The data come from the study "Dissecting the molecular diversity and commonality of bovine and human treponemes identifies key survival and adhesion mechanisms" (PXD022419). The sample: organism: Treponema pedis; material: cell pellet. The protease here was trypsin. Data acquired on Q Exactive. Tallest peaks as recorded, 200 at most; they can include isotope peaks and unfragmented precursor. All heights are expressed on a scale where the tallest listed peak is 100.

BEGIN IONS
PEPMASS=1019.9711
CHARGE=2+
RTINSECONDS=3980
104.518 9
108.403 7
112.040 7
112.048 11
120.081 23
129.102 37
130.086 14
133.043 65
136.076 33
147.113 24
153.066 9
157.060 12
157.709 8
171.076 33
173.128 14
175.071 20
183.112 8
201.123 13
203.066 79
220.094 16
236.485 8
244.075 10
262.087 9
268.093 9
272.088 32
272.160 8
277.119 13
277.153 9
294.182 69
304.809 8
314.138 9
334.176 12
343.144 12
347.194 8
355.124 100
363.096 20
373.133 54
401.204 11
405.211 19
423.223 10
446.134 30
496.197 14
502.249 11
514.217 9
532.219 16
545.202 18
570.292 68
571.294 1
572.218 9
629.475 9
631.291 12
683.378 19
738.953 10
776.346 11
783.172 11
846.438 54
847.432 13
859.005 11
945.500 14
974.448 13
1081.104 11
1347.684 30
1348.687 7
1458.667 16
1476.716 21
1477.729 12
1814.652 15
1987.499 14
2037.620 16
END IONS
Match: SDC(cam)TVETETAVYIFEFK [confident, 99%]
Modified residues: carbamidomethylation on C3
Error: +1.7 ppm
Cleavages seen: 11 of 16
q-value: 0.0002
Residues whose order the peaks leave open: S1-D2, T4-V5, T7-A10
Peak labels: b2 203.066; y2 294.182; y4 570.292; immonium C(cam) 133.043; y6 846.438; y1-H2O 129.102; immonium Y 136.076; b4-H2O 446.134; y11 1347.684; y1 147.113; immonium F 120.081; y12 1476.716; a2 175.071; b3 363.096; y3-H2O 405.211; y5 683.378; b5-H2O 545.202; TV-CO internal 173.128; y1-NH3 130.086; y7 945.500; TV internal 201.123; FE internal 277.119; y12 isotope 1477.729; AVY internal 334.176; ETAV internal 401.204; C(cam)T-H2O internal 244.075; y3 423.223; y2-NH3 277.153; C(cam)T internal 262.087; TAV internal 272.160; TV-H2O internal 183.112; y11 isotope 1348.687; y4 isotope 571.294